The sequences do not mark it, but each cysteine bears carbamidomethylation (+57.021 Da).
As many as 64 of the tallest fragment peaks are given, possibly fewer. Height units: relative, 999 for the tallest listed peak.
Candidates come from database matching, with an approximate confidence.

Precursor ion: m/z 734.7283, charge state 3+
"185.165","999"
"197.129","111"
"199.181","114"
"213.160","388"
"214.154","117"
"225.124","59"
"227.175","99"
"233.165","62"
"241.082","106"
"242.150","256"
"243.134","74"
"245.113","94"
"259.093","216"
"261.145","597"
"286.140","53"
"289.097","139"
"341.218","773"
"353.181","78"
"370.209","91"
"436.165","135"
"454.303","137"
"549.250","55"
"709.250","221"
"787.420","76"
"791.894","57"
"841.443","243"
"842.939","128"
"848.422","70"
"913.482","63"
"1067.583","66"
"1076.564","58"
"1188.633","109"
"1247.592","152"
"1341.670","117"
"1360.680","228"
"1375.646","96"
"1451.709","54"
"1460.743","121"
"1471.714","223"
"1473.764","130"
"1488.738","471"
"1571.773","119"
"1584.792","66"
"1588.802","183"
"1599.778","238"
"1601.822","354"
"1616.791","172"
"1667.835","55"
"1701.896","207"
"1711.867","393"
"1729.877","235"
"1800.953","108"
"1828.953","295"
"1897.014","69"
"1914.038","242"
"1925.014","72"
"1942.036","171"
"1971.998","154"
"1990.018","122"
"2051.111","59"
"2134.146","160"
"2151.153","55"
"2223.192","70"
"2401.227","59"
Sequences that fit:
- VIQLQGDQRKNICQFLLE	90%
Modified residues: only the fixed ones
Calculated monoisotopic mass: 2201.1627 Da
Error: +0.2 ppm
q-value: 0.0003
Order taken from the database: V1-I2, Q5-Q14, L17-E18
Assigned peaks:
261.145: y2
1990.018: y16
213.160: b2
341.218: b3
454.303: b4
841.443: b14++
1828.953: b15
1942.036: b16
243.134: y2-H2O
1971.998: y16-H2O
1925.014: b16-NH3
185.165: a2
1800.953: a15
1914.038: a16
370.209: internal-QLQ
436.165: internal-CQF
549.250: internal-ICQF

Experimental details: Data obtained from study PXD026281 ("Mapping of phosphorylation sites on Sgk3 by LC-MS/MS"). Taxonomy: Homo sapiens. The study maps phosphorylation sites on recombinant human Sgk3 kinase purified from two expression hosts, insect Sf9 cells and human HEK 293T cells, to check stimulation loop, turn motif and hydrophobic motif phosphorylation. Each purified protein was digested with GluC and analysed by LC-MS/MS. Conditions of this sample: strain: HEK 293T cells (expression host); material: purified recombinant Sgk3 protein; extract: GluC digest. Proteins were digested with Glu-C. For these measurements the instrument was Q Exactive. Fragments with a clear isotope pattern were recalculated as singly charged ions.